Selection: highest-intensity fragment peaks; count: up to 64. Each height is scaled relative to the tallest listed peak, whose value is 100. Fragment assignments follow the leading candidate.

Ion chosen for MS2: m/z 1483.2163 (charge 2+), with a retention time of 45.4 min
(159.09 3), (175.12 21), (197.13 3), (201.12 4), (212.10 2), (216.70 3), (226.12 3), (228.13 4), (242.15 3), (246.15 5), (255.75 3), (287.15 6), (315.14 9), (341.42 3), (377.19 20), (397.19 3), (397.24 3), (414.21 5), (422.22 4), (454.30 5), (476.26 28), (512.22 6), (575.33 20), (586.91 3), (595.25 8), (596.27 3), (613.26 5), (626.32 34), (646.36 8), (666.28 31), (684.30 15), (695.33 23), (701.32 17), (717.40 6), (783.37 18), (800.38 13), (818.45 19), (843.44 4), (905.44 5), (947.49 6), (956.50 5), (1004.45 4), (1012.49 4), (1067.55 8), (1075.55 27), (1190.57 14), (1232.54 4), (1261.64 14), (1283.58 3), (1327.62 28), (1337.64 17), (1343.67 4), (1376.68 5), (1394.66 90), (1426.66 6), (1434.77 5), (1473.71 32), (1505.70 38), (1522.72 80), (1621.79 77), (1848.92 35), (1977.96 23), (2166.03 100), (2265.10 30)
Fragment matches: [(175.12, "y1"), (246.15, "y2"), (377.19, "y3"), (476.26, "y4"), (575.33, "y5"), (646.36, "y6"), (717.40, "y7"), (818.45, "y8"), (947.49, "y9"), (1075.55, "y10"), (1190.57, "y11"), (1337.64, "y12"), (1394.66, "y13"), (1522.72, "y14"), (1621.79, "y15"), (1848.92, "y17"), (1977.96, "y18"), (2166.03, "y20"), (2265.10, "y21"), (315.14, "b2"), (414.21, "b3"), (701.32, "b6"), (800.38, "b7"), (1505.70, "y14-NH3"), (397.19, "b3-NH3"), (512.22, "b4-NH3"), (613.26, "b5-NH3"), (684.30, "b6-NH3"), (783.37, "b7-NH3"), (1327.62, "b12-NH3"), (1426.66, "b13-NH3"), (287.15, "a2"), (228.13, "internal NL"), (242.15, "internal AAV"), (159.09, "imm. W")]
What it could be:
* QWVDTAVSTENLVQGFDQETAAVVMAR	99%
Modifications: none | Elemental formula: C128H201N35O44S | Calculated mass: 2964.4287 Da | Precursor mass error: -3.6 ppm | Measured neutral mass: 2964.418 Da

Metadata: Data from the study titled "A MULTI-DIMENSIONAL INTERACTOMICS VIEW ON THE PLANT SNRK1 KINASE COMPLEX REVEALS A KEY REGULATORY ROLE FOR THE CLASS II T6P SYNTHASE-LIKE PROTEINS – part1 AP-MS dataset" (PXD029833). Source species: Arabidopsis thaliana. Digest: trypsin.